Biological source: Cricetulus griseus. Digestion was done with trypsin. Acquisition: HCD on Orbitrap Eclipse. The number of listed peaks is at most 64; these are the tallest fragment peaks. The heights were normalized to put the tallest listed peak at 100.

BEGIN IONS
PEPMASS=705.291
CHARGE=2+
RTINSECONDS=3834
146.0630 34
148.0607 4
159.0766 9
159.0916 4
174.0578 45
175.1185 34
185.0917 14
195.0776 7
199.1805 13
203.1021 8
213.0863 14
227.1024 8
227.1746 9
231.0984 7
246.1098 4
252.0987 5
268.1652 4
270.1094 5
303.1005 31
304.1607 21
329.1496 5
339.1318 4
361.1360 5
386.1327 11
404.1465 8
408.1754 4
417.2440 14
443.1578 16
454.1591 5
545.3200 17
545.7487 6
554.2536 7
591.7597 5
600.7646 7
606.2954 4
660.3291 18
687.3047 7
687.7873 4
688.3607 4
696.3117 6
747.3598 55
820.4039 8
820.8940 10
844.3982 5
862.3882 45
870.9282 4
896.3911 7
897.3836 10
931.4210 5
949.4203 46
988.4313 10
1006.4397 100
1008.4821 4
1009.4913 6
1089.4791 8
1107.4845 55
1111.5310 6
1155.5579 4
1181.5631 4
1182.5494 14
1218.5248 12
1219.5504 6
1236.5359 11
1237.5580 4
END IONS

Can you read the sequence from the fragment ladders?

From precursor m/z 705.291 and charge 2+, the neutral mass comes to 1408.567 Da.

y ions, from the C-terminus, starting at water plus a proton (19.018):
y1 175.1185: +156.1007 = R
y2 304.1607: +129.0422 = E
y3 417.2440: +113.0833 = L/I
y5 660.3291: +243.0851 = possibly D + Q, or E + N, or G + W
y6 747.3598: +87.0307 = S
y7 862.3882: +115.0284 = D
y8 949.4203: +87.0321 = S
y9 1006.4397: +57.0194 = G
y10 1107.4845: +101.0448 = T
y11 1236.5359: +129.0514 = E
Step from the last y ion to MH+: 173.04 = M with the terminal +42.01

Here is the b series, read from the N-terminus and starting from a proton (1.007):
b1 174.0578: +173.0505 = M with the terminal +42.01
b2 303.1005: +129.0427 = E
b3 404.1465: +101.0460 = T

Sequence with mass gaps: (ac)-METGSDS(243.0851 Da)LER. L is written for L/I.

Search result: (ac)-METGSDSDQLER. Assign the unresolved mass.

243.0851 = DQ (calculated 243.086)
Whole peptide: calculated 1408.578 Da, measured 1408.567.

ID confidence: firm, 99%
What each peak is:
mz,ion
146.0630,a1+
159.0766,internal TG
174.0578,b1+
175.1185,y1+
203.1021,internal ET-CO
213.0863,internal ET-H2O
231.0984,internal ET
246.1098,internal TGS
303.1005,b2+
304.1607,y2+
361.1360,internal TGSD
386.1327,b3-H2O+
404.1465,b3+
417.2440,y3+
443.1578,b4-H2O+
660.3291,y5+
747.3598,y6+
862.3882,y7+
949.4203,y8+
988.4313,y9-H2O+
1006.4397,y9+
1089.4791,y10-H2O+
1107.4845,y10+
1218.5248,y11-H2O+
1236.5359,y11+